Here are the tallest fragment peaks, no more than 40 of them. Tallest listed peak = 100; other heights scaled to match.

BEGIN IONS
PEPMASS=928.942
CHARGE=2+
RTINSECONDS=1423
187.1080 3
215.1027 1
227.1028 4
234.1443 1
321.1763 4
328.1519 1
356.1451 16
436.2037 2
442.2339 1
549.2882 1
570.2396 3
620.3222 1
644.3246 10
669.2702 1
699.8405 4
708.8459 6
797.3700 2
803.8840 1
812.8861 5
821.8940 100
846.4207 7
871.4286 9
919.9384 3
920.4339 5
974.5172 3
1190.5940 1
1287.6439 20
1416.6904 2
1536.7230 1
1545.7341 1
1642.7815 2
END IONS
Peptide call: DVPEEPSEKPEALDSSK
Match confidence: 99%
PTMs: none; Molecular formula: C78H125N19O33; Calculated mass: 1855.8687 Da; Bonds covered: 13 of 16; Neutral mass: 1855.869 Da; Order not fixed by the main ion series: S7-E8, P10-E11, S16-K17
Peak identities: a2 (187.1080); b2 (215.1027); PE internal (227.1028); y2 (234.1443); y3 (321.1763); PEE internal (356.1451); y4 (436.2037); y5 (549.2882); b5 (570.2396); y6 (620.3222); y12++ (644.3246); PEEPSE internal (669.2702); y13-H2O++ (699.8405); y13++ (708.8459); y15-H2O++ (812.8861); y15++ (821.8940); y8 (846.4207); y16++ (871.4286); precursor-H2O++ (919.9384); precursor-NH3++ (920.4339); y9 (974.5172); y11 (1190.5940); y12 (1287.6439); y13 (1416.6904); y14 (1545.7341); y15 (1642.7815)

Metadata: Experimental condition: run type: standard. Fragmented by HCD. Source: synthetic peptides.